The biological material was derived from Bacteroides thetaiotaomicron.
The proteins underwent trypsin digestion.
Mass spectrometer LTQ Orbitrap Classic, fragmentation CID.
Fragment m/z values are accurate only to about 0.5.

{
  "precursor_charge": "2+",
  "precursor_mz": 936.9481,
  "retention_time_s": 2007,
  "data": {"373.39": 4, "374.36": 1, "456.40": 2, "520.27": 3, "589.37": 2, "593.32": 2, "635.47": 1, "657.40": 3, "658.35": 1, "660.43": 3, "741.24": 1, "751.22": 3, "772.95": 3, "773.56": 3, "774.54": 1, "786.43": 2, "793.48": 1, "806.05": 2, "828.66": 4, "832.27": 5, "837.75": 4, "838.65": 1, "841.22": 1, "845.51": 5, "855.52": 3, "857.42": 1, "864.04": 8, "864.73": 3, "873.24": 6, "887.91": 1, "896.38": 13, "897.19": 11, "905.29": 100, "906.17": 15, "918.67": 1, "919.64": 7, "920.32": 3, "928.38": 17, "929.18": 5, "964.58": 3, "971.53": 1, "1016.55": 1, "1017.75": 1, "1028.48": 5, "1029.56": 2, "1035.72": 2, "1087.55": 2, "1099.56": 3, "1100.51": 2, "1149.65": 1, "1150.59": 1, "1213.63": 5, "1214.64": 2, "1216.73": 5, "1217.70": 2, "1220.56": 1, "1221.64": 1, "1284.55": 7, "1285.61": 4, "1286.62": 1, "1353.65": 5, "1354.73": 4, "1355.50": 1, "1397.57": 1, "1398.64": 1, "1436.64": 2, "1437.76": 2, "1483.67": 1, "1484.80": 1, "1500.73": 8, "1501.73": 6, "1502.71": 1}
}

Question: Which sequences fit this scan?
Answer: AKEFIANAGNAEHM(ox)PEK
Conf.: 99%

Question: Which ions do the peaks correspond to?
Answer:
373.39 → y3
374.36 → y3 13C
520.27 → y4
657.40 → y5
658.35 → y5 13C
660.43 → b6
772.95 → y14++
786.43 → y6
845.51 → b8
1028.48 → y9
1029.56 → y9 13C
1099.56 → y10
1100.51 → y10 13C
1213.63 → y11
1214.64 → y11 13C
1216.73 → b12
1217.70 → b12 13C
1284.55 → y12
1285.61 → y12 13C
1353.65 → b13
1354.73 → b13 13C
1500.73 → b14
1501.73 → b14 13C

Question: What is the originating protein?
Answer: Biopolymer transport protein ExbD/TolR (BatF92_33550, A0A139JTP0), residues 90 to 106.